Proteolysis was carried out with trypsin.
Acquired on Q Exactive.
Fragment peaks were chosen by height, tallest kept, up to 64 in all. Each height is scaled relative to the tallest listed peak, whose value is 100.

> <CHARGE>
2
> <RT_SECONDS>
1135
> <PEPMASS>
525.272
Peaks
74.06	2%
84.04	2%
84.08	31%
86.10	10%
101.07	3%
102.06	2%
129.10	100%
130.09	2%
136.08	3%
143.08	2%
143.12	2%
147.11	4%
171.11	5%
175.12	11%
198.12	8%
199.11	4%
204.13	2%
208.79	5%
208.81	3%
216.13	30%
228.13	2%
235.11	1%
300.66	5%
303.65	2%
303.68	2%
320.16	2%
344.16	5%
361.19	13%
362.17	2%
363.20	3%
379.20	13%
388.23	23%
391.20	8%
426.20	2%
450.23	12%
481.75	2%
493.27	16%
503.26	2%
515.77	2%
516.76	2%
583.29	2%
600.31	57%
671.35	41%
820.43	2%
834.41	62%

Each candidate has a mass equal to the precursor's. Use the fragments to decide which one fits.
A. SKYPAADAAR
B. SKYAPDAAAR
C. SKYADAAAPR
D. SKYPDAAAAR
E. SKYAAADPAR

Candidate B: SKYAPDAAAR.

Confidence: 99%
Ion assignments:
imm. K-NH3: 84.08
imm. Y: 136.08
internal AA: 143.08
y1: 175.12
b2-H2O: 198.12
b2-NH3: 199.11
b2: 216.13
y6²⁺: 300.66
b3-H2O: 361.19
b3-NH3: 362.17
internal KYA: 363.20
b3: 379.20
y4: 388.23
internal PDAAA: 426.20
b4: 450.23
y9²⁺: 481.75
y5: 503.26
p-NH3²⁺: 516.76
y6-NH3: 583.29
y6: 600.31
y7: 671.35
y8: 834.41